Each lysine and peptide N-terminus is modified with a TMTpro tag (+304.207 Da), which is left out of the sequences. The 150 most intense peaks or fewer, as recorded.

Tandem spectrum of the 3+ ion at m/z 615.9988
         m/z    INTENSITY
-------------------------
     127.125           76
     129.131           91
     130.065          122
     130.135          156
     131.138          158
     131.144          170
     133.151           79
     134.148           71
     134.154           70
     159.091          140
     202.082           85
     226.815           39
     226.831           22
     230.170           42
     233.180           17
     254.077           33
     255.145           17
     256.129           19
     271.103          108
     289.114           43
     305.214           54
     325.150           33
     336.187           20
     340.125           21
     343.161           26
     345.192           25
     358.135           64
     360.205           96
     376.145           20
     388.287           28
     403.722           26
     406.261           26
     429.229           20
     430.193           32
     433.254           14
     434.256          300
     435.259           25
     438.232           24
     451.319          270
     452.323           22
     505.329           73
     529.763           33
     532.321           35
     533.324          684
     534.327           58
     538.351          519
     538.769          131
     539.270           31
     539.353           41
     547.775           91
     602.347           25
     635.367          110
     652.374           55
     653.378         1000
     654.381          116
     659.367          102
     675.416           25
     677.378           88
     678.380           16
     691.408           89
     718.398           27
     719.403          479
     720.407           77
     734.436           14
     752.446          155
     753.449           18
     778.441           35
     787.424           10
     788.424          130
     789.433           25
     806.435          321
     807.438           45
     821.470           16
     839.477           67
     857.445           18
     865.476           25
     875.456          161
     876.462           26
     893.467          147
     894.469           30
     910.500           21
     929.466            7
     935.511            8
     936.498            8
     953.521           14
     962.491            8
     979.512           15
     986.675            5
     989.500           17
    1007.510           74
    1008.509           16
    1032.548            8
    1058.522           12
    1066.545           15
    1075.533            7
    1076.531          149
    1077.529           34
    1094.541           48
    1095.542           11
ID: EVWSSNSVDSK - confident, 99%
Monoisotopic mass: 1844.9765 Da
Mass error: -1.1 ppm
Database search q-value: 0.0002
Protein: LysM domain-containing protein (Bd0063, Q6MRL4)
Location: 288-298
Neutral mass: 1844.975 Da
Residues whose order the peaks leave open: none
What each peak is:
y3: 653.38
b2: 533.32
y2: 538.35
b3: 719.40
b4: 806.44
b1: 434.26
y1: 451.32
tag reporter: 131.14
b5-H2O: 875.46
tag reporter: 131.14
tag reporter: 130.14
y4: 752.45
b7-H2O: 1076.53
b5: 893.47
W immonium: 159.09
b4-H2O: 788.42
y3 M+1: 654.38
y3-H2O: 635.37
internal SSN-H2O: 271.10
tag reporter: 129.13
a3: 691.41
internal SN: 202.08
tag reporter: 133.15
b3 M+1: 720.41
tag reporter: 127.13
b6: 1007.51
a2: 505.33
tag reporter: 134.15
tag reporter: 134.15
y5: 839.48
b2 M+1: 534.33
tag ion: 305.21
b7: 1094.54
b4 M+1: 807.44
internal SSN: 289.11
y2 M+1: 539.35
a4: 778.44
b7-H2O M+1: 1077.53
b5 M+1: 894.47
a1: 406.26
b5-H2O M+1: 876.46
b1 M+1: 435.26
a5: 865.48
b4-H2O M+1: 789.43
y1 M+1: 452.32
internal SSNS: 376.15
y4 M+1: 753.45
b6-H2O: 989.50
b6 M+1: 1008.51
y5-H2O: 821.47
a6: 979.51
a7: 1066.55
y6: 953.52
y4-H2O: 734.44
b7 M+1: 1095.54
y6-NH3: 936.50
y6-H2O: 935.51

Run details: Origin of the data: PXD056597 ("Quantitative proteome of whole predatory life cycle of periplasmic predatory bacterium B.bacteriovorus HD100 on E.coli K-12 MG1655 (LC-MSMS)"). Sample source (organism): Bdellovibrio bacteriovorus HD100. Sample details: strain: HD100 and K-12 MG1655; material: cell pellet; genotype: wild type; medium: Ca/HEPES buffer. Enzyme: trypsin. Acquired on Orbitrap Fusion Lumos.